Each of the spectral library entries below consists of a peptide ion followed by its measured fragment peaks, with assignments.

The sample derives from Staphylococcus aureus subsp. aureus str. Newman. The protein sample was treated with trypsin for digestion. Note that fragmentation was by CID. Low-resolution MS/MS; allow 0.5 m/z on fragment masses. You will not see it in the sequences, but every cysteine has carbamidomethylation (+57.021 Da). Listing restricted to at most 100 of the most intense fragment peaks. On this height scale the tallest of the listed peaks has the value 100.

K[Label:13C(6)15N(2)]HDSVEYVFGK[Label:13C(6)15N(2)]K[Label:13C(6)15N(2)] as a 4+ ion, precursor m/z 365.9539
(120.06,6) imm. F
(129.07,7)
(136.15,5) imm. Y
(137.12,4)
(147.11,4)
(185.17,6)
(195.27,8) b3 2+
(229.44,9)
(234.24,4)
(235.24,4)
(238.56,7)
(248.18,11)
(249.12,7)
(251.20,4)
(252.39,4)
(256.30,16)
(264.49,5)
(265.18,24)
(274.30,14) b2 or y2-NH3
(277.23,9)
(279.21,8)
(288.07,9)
(290.18,9)
(293.99,4)
(297.20,10)
(298.22,8)
(307.27,6)
(308.54,6)
(320.33,7)
(321.36,5)
(322.37,4)
(324.46,7)
(325.41,5)
(328.55,4)
(329.43,11)
(330.39,5)
(333.36,8)
(334.42,6)
(335.42,4)
(337.27,6)
(338.41,13)
(339.37,5)
(342.60,4)
(343.59,18)
(344.62,10)
(347.31,18)
(348.29,32) y3
(349.33,9)
(350.47,17)
(351.99,14)
(352.85,27) b6 2+
(353.90,19)
(356.88,100)
(357.90,28)
(359.23,24)
(359.97,5)
(372.73,6)
(379.22,17) y6 2+
(390.35,18)
(391.31,9)
(409.48,19)
(410.55,21)
(411.43,8)
(415.37,7)
(420.40,6)
(425.25,12)
(434.16,42) b7 2+
(434.88,60)
(438.46,4)
(439.38,5)
(440.34,6)
(442.23,8)
(443.73,62) y7 2+
(444.42,8)
(447.63,7)
(448.39,10)
(453.86,31)
(455.40,22)
(456.40,4)
(458.33,14)
(460.25,6)
(461.10,6)
(466.07,5)
(469.54,12)
(474.67,10)
(475.36,4)
(482.27,7)
(483.56,17)
(484.45,5)
(491.12,30)
(492.02,10)
(493.26,12) y8 2+
(494.29,10)
(495.44,30) y4
(536.77,21) y9 2+
(537.44,5)
(539.57,4)
(557.45,5)
(581.49,4)
(594.57,4)
Confidence in the match: near certain

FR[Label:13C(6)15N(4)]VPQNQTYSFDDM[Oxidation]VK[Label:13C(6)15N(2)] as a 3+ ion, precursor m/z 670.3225
(413.29,5)
(440.74,6)
(441.55,5)
(445.17,4)
(453.40,6)
(460.34,4)
(469.34,6)
(482.61,9)
(491.42,25) b8 2+
(514.65,8)
(516.25,5)
(549.59,7)
(554.19,5)
(556.25,8)
(557.23,6)
(559.01,8)
(564.05,32) b9-H2O 2+
(565.09,6)
(567.47,5)
(573.00,35) b9 2+
(574.04,5)
(590.35,10)
(594.60,9)
(598.22,14)
(604.68,4)
(605.90,10)
(607.09,7)
(608.02,5)
(610.87,6)
(612.22,7)
(613.55,7)
(615.33,5)
(616.45,22) b10 2+
(620.45,8)
(625.40,9)
(626.52,5)
(627.58,5)
(628.63,6)
(631.48,16) y5
(632.45,5) y5 isotope
(637.60,8)
(638.57,23) b5
(643.54,8)
(644.68,6)
(646.45,4)
(648.34,9)
(649.41,10)
(652.39,42)
(653.38,25)
(655.37,5)
(656.37,6)
(658.71,100)
(659.49,7)
(661.31,36)
(662.02,9)
(681.54,5)
(690.18,5)
(698.61,4)
(700.53,5)
(709.79,7)
(714.40,6)
(719.52,6)
(739.16,5)
(743.76,7)
(747.76,6)
(752.62,6) b6
(778.40,17) y6
(779.29,4) y6 isotope
(782.76,4)
(783.78,7)
(790.61,4)
(798.93,12) y13 2+
(799.55,8)
(802.97,5)
(817.69,4)
(843.65,5)
(849.24,8)
(865.51,36) y7
(866.53,12) y7 isotope
(868.38,6)
(870.26,7)
(874.42,5)
(875.24,5)
(880.65,6) b7
(884.17,8)
(891.73,6)
(896.39,8)
(897.32,12)
(905.58,6)
(925.52,5)
(928.31,9) b15 2+
(941.64,5)
(967.38,7)
(981.66,8) b8
(1028.63,18) y8
(1029.59,6) y8 isotope
(1043.68,5)
(1054.81,5)
(1074.80,5)
(1129.52,8) y9
Confidence in the match: near certain